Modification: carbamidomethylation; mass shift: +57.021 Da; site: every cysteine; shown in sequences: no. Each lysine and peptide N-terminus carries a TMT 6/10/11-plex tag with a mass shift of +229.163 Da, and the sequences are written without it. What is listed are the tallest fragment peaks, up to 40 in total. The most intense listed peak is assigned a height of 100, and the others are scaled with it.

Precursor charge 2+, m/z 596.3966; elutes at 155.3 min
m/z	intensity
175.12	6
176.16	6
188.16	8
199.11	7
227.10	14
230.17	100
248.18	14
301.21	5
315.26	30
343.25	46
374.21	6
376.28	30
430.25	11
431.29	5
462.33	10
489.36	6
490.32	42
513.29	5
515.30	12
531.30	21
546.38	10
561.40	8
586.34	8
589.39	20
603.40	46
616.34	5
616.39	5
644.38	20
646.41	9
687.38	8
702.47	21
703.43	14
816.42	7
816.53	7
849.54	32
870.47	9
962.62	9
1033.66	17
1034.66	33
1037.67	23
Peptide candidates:
1) IFVGGIK (prob. 40%)
2) LFVGGIK (prob. 40%)
3) LFVGGLK (prob. 15%)
I/L variants: identical fragment masses.
Measured neutral mass: 1190.779 Da
Interpreted peaks (best match): 230.17 tag ion; 315.26 a1; 343.25 b1; 376.28 y1; 462.33 a2; 489.36 y2; 490.32 b2; 546.38 y3; 561.40 a3; 589.39 b3; 603.40 y4; 646.41 b4; 702.47 y5; 703.43 b5; 816.53 b6; 849.54 y6

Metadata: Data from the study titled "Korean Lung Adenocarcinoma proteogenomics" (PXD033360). Sample: Homo sapiens. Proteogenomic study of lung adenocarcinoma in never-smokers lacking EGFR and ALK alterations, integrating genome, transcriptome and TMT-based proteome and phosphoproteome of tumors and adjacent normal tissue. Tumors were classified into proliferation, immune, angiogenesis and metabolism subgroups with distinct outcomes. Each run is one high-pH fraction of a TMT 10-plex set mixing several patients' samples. Cryo-pulverized tissue lysed in 8 M urea, reduced, alkylated, LysC/trypsin digested, TMT 10-plex labelled, high-pH reversed-phase fractionated (24 fractions), nanoLC C18 50 cm, 180 min gradient, Q Exactive DDA HCD. Sample details: material: lung tissue; clinical group: never-smoker lung adenocarcinoma without EGFR or ALK alteration; extract: tryptic peptides, high-pH reversed-phase fraction, global proteome; fraction: 11. Proteins were subjected to digestion with trypsin. Acquired on Q Exactive with HCD.